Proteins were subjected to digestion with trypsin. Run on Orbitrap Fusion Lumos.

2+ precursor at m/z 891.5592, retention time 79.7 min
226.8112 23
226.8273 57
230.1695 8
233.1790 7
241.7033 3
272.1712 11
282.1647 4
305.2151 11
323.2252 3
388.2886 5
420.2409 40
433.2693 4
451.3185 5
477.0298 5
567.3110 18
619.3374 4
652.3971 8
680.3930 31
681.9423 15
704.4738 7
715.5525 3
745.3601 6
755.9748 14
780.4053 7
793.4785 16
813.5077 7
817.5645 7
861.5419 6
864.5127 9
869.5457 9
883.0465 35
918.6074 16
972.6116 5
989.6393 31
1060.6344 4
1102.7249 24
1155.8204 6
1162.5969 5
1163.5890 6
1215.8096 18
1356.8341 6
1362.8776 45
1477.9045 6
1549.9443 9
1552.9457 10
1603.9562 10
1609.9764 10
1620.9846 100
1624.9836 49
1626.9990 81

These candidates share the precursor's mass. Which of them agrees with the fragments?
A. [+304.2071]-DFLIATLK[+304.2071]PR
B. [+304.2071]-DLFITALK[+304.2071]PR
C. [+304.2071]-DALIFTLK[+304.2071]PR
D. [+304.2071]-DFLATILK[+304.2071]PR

A fits best. Series b and y, matched ions: 15 for A, 11 for B, 9 for C and 11 for D.

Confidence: 0.99
Peaks accounted for: 272.17 -> y2, 305.22 -> cleaved tag, 420.24 -> b1, 567.31 -> b2, 652.40 -> a3, 680.39 -> b3, 681.94 -> y9²⁺, 704.47 -> y3, 755.97 -> b8²⁺, 793.48 -> b4, 817.56 -> y4, 864.51 -> b5, 883.05 -> prec-NH3²⁺, 918.61 -> y5, 972.61 -> y6-NH3, 989.64 -> y6, 1060.63 -> b7-H2O, 1102.72 -> y7, 1215.81 -> y8, 1362.88 -> y9